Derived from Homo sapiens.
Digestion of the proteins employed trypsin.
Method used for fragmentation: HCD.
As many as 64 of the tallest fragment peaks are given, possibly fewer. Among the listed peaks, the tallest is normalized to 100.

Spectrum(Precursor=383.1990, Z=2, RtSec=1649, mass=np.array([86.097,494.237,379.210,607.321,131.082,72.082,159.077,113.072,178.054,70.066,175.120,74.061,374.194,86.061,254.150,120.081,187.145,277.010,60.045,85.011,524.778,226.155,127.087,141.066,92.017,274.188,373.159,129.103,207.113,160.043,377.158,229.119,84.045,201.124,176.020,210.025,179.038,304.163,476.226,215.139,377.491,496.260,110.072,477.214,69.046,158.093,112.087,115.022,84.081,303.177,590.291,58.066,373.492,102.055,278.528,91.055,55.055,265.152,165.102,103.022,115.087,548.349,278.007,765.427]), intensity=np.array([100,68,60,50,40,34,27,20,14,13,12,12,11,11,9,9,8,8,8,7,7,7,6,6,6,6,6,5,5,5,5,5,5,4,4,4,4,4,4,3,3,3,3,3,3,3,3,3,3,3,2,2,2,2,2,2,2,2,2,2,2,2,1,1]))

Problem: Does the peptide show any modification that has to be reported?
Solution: The answer is no.

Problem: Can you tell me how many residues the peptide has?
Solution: It has 7 residues.

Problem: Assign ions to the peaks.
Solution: 175.120 y1; 379.210 y3; 494.237 y4; 607.321 y5; 304.163 y5++; 159.077 b2; 158.093 y1-NH3; 476.226 y4-H2O; 477.214 y4-NH3; 590.291 y5-NH3; 141.066 b2-H2O; 254.150 b3-H2O; 131.082 a2; 374.194 p-H2O++; 187.145 int TL-CO; 201.124 int LD-CO; 215.139 int TL; 229.119 int LD; 74.061 immonium T; 86.097 immonium L/I; 112.087 immonium R-NH3; 120.081 immonium F

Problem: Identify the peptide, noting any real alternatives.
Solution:
- GTLDGFR (strong)